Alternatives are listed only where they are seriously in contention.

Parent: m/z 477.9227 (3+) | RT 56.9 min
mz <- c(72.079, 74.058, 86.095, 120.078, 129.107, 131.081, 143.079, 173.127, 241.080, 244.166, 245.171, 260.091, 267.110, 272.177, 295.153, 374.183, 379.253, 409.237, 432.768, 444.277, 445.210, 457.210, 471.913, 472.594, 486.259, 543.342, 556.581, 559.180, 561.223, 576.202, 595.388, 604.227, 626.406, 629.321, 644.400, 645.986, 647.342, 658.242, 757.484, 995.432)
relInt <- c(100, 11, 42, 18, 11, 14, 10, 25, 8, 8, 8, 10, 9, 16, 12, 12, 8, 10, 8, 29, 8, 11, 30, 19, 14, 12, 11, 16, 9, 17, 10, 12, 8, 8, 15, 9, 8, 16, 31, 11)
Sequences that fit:
  ASMDNGVLTVTVPK | 90%
Modifications: none
Chemical formula: C61H106N16O21S
Error: +1.6 ppm
Matched intensity: 56%
Bonds covered: 7 of 13
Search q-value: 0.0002
Protein match: SHSP domain-containing protein (L484_006026, W9QE87)
Assigned peaks: {"72.079": "imm. V", "86.095": "imm. L/I", "757.484": "y7", "471.913": "p-H2O 3+", "444.277": "y4", "576.202": "b6", "559.180": "b6-NH3", "658.242": "b7-NH3", "272.177": "y5 2+", "644.400": "y6", "131.081": "a2", "543.342": "y5", "74.058": "y1 2+", "244.166": "y2"}

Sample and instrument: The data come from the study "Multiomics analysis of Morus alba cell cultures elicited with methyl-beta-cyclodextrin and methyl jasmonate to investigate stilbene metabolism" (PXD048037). Species: Morus alba. Sample details: material: suspension culture cells; extract: total protein, phenol extraction, tryptic digest; time: 48 h. Digest: trypsin. Instrument: 6550 iFunnel Q-TOF LC/MS, CID.